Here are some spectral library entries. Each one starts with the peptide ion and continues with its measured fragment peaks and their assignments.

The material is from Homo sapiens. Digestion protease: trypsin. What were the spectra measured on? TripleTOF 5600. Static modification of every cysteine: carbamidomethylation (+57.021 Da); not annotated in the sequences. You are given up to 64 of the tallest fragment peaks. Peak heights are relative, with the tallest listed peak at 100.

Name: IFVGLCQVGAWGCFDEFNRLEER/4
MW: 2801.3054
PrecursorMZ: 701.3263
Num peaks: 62
86.097 52 Imm-L/I
120.081 62 Imm-F
130.051 24
136.074 45
159.092 39 Imm-W
175.121 29 y1
187.077 29
215.138 19
233.165 29 a2
261.163 39 b2
265.116 19
304.165 38 y2
306.149 35
309.162 20
342.184 33
372.149 31
386.200 33
400.196 20
415.185 19 y3-H2O
417.235 25
424.724 24
442.238 24
466.234 30
472.290 31
474.283 20
486.263 19
546.295 22 y4
571.408 25
583.303 35
603.377 24
624.333 19
657.312 19
677.828 25 y10 2+
689.349 19
690.356 22 b6
741.513 41
757.844 20 y11 2+
786.338 100 y12 2+
786.367 49
798.399 29
812.415 24
818.425 53 b7
820.411 19
832.424 25
847.425 38
848.394 25
848.453 39
849.438 58
876.443 19
879.389 65 y13 2+
900.527 19
901.546 30
902.516 98
902.570 24
903.532 24
914.909 29 y14 2+
943.427 97 y15 2+
943.900 48
943.975 29
1045.555 24 b10
1187.676 20
1337.619 22 y10-NH3
ID confidence: 90%

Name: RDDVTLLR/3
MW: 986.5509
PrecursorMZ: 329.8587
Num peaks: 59
86.100 8
129.102 3
175.120 10 y1
187.146 8 internal TL-CO
199.182 4
204.137 2
213.081 2
215.140 4 internal TL
227.107 4
229.619 2
229.630 2
242.183 3
251.673 6 y4 2+
271.156 2
271.179 5 y2-NH3
272.137 10 b2
272.189 2
286.150 2
288.203 39 y2
289.195 4
294.139 5 b5 2+
298.151 2
304.159 9
307.687 2
315.176 10
323.858 12 prec-H2O 3+
324.188 3 prec-NH3 3+
366.249 2
370.134 3 b3-NH3
387.164 100 b3
390.212 7
401.276 32
401.296 35
402.292 9
417.258 2
418.259 3
424.226 2
429.261 4
458.246 2
458.310 3
461.204 2
485.316 2 y4-NH3
486.228 53 b4
502.309 6
502.337 59 y4
503.289 3
512.322 2
543.266 2
547.286 2
559.272 2
560.278 2
569.258 11 b5-H2O
569.283 3
570.280 3
571.290 3
587.269 6 b5
587.288 3
588.282 8
640.313 2
ID confidence: 98%